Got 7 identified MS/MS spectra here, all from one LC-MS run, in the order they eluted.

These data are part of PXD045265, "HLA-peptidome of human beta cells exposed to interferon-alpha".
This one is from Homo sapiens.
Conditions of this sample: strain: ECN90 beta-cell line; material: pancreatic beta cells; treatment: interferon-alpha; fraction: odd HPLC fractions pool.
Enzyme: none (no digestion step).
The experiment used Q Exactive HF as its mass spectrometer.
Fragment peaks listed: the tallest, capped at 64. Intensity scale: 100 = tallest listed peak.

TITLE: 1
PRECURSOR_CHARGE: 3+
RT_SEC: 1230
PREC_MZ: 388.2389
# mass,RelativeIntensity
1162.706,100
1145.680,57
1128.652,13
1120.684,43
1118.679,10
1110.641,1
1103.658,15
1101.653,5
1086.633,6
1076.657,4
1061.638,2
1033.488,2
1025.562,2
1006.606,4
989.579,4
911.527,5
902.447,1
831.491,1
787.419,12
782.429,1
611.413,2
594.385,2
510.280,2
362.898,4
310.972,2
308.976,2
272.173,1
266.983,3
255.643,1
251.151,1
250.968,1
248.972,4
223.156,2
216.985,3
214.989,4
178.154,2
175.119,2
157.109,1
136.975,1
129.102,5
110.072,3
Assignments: {"y1 +R": 175.119, "y2 +P": 272.173, "y4 +HT": 510.280, "y4^2": 255.643, "y8": 1006.606, "y1-H2O": 157.109, "y8-NH3": 989.579, "precursor": 1162.706, "immonium H": 110.072}
Proposed peptide: RLRARHTPR
Match probability: 0.90
Explained intensity: 35% | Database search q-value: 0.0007

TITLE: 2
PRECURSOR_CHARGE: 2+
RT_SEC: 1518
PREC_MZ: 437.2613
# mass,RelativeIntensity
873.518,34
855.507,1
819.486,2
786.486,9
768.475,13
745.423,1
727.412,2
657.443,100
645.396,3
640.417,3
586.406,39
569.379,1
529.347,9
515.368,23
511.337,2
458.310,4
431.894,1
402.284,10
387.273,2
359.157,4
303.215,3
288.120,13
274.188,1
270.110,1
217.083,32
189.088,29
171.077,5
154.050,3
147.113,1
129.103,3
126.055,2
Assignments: {"y1 +K": 147.113, "y2 +R": 303.215, "y3 +V": 402.284, "y4 +L": 515.368, "y5 +A": 586.406, "y6 +A": 657.443, "y7 +E": 786.486, "b2 +SE": 217.083, "b3 +A": 288.120, "b4 +A": 359.157, "b7 +LVR": 727.412, "y1-H2O": 129.103, "y5-NH3": 569.379, "y6-NH3": 640.417, "y7-H2O": 768.475, "b3-H2O": 270.110, "a2": 189.088, "precursor": 873.518}
Proposed peptide: SEAALVRK
Match probability: 0.99
Explained intensity: 90% | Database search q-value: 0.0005

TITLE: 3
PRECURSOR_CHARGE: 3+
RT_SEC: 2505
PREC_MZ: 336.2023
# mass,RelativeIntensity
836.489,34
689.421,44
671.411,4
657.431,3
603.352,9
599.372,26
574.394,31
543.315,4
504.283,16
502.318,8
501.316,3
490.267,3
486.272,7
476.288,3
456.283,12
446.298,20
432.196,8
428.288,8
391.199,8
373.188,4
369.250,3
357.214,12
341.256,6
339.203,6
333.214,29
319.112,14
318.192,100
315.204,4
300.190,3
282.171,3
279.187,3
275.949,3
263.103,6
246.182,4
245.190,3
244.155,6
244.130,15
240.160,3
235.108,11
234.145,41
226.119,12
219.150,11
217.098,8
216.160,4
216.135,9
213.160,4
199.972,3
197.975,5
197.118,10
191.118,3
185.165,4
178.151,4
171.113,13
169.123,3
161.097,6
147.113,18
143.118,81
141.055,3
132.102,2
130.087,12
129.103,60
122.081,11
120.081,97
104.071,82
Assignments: {"y1 +K": 147.113, "y2 +S": 234.145, "y3 +V": 333.214, "y4 +I": 446.298, "y5 +K": 574.394, "y6 +D": 689.421, "y7 +F": 836.489, "b2 +AV": 171.113, "y1-H2O": 129.103, "y1-NH3": 130.087, "y2-H2O": 216.135, "y3-H2O": 315.204, "y4-H2O": 428.288, "y5-NH3^2": 279.187, "y6-H2O": 671.411, "a2": 143.118, "int IV-CO": 185.165, "int IV": 213.160, "int FD-CO": 235.108, "int DK": 244.130, "int FD": 263.103, "int KIV": 341.256, "int DKI": 357.214, "int FDK": 391.199, "int DKIV": 456.283, "int VFDK": 490.267, "int FDKI": 504.283, "immonium F": 120.081}
Proposed peptide: AVFDKIVSK
Match probability: 0.99
Explained intensity: 61% | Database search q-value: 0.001

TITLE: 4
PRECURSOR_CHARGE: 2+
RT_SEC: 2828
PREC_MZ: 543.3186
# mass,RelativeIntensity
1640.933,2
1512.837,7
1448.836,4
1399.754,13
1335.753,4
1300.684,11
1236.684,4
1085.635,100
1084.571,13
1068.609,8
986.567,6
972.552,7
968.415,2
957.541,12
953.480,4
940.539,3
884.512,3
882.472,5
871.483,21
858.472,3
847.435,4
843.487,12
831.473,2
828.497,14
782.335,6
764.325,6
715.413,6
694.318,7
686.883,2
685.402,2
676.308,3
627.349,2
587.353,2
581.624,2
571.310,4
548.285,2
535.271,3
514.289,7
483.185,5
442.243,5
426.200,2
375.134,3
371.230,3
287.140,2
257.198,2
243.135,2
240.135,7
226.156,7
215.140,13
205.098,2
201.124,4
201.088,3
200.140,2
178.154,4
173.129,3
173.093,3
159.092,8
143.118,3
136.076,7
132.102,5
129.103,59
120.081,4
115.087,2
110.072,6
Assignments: {"y1 +L": 132.102, "y5": 587.353, "y6 +Q": 715.413, "y7 +L": 828.497, "y8 +E": 957.541, "b3 +KEL": 371.230, "b2-H2O": 240.135, "precursor": 1085.635}
Proposed peptide: KELQDIARL
Match probability: 0.90
Explained intensity: 31% | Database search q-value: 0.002

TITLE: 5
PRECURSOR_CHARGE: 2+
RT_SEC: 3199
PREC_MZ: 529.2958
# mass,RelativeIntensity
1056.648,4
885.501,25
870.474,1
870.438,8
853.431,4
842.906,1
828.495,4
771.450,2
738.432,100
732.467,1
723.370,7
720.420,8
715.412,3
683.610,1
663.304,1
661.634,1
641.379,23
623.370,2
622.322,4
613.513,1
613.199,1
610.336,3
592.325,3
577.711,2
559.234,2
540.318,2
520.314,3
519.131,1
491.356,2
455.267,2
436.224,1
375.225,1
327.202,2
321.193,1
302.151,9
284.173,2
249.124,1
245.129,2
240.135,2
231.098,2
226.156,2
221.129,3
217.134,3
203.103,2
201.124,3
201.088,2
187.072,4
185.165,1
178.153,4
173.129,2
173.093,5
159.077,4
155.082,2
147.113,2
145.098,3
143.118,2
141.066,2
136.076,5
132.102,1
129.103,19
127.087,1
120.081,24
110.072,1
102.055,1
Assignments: {"y1 +K": 147.113, "y2 +H": 284.173, "y5 +PFL": 641.379, "y5^2": 321.193, "y6 +P": 738.432, "y7 +F": 885.501, "b2 +AT": 173.093, "y1-H2O": 129.103, "b2-H2O": 155.082, "b3-H2O": 302.151, "a2": 145.098, "int FP-CO": 217.134, "int TF-CO": 221.129, "int FP": 245.129, "int TF": 249.124, "int PPFL": 455.267, "int PPFLH": 592.325, "immonium H": 110.072, "immonium F": 120.081}
Proposed peptide: ATFPPFLHK
Match probability: 0.99
Explained intensity: 67% | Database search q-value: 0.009

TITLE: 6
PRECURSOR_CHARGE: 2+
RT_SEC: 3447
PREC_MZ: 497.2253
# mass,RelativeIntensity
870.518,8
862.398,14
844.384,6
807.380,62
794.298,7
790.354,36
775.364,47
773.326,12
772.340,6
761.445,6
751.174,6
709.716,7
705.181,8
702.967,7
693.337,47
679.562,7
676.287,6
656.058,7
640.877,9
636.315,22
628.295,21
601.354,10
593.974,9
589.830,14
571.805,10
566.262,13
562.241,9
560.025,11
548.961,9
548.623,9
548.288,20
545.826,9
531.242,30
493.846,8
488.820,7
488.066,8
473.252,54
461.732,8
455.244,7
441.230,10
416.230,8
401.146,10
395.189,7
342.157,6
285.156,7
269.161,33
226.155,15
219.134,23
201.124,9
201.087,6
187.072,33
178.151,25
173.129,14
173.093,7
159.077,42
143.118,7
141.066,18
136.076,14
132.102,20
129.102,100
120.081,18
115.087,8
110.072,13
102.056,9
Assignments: {"y1 +L": 132.102, "y2 +H": 269.161, "y3 +F": 416.230, "y4 +G": 473.252, "y5 +Y": 636.315, "y6 +G": 693.337, "y7 +N": 807.380, "b2 +GE": 187.072, "y4-H2O": 455.244, "y7-NH3": 790.354, "a2": 159.077, "int GFH": 342.157, "immonium E": 102.056, "immonium H": 110.072, "immonium F": 120.081, "immonium Y": 136.076}
Proposed peptide: GENGYGFHL
Match probability: 0.99
Explained intensity: 40% | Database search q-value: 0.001

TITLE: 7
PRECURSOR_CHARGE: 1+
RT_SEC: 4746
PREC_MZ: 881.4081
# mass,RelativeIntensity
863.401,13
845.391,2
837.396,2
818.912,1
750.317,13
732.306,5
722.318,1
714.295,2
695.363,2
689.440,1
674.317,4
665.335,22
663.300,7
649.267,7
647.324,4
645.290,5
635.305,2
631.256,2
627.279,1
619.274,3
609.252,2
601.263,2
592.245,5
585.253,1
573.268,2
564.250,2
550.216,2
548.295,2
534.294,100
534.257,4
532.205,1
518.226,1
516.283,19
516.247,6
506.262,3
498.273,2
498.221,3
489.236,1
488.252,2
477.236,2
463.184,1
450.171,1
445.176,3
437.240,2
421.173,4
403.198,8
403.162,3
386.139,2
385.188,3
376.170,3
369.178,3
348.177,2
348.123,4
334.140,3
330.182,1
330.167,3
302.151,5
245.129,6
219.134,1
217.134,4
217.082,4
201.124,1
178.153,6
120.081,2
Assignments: {"y4": 437.240, "y5 +P": 534.294, "y6 +M": 665.335, "b2 +SE": 217.082, "b3 +M": 348.123, "b4 +P": 445.176, "b5 +F": 592.245, "b6 +G": 649.267, "b7 +T": 750.317, "y5-H2O": 516.283, "y6-H2O": 647.324, "b6-H2O": 631.256, "b7-H2O": 732.306, "a5": 564.250, "a7": 722.318, "precursor-H2O": 863.401, "int PF-CO": 217.134, "int PF": 245.129, "int PFG": 302.151, "int MPF": 376.170, "int PFGT": 403.198, "immonium F": 120.081}
Proposed peptide: SEMPFGTL
Match probability: 0.99
Explained intensity: 69% | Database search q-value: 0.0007